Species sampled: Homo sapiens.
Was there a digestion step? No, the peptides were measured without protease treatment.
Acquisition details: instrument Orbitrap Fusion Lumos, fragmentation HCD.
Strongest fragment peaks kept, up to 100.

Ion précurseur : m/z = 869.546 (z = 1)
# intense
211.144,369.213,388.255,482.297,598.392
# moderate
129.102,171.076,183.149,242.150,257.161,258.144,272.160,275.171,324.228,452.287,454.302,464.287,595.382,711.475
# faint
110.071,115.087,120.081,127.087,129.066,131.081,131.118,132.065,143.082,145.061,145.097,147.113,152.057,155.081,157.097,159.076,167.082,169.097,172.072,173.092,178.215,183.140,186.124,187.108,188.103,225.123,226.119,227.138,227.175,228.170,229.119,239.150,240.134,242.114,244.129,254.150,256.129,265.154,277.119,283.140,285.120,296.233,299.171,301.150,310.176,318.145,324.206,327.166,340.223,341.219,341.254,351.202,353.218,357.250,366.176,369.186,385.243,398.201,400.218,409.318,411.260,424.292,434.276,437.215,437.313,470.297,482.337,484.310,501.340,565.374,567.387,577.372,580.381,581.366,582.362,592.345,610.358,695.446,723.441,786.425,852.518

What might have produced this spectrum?
SALPIIQK, 0.99

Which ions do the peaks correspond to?
129.102 -> y1-H2O | 131.081 -> a2 | 147.113 -> y1 | 159.076 -> b2 | 183.149 -> internal LP-CO | 211.144 -> internal LP | 227.175 -> internal II | 242.150 -> internal IQ | 257.161 -> y2-H2O | 272.160 -> b3 | 275.171 -> y2 | 324.228 -> internal LPI | 341.219 -> a4 | 351.202 -> b4-H2O | 369.213 -> b4 | 388.255 -> y3 | 437.313 -> internal LPII | 452.287 -> internal PIIQ | 454.302 -> a5 | 464.287 -> b5-H2O | 482.297 -> b5 | 484.310 -> y4-NH3 | 501.340 -> y4 | 567.387 -> a6 | 577.372 -> b6-H2O | 581.366 -> y5-NH3 | 595.382 -> b6 | 598.392 -> y5 | 695.446 -> a7 | 711.475 -> y6 | 723.441 -> b7 | 852.518 -> parent-NH3

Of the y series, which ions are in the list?
y1, y2, y3, y4, y5 and y6.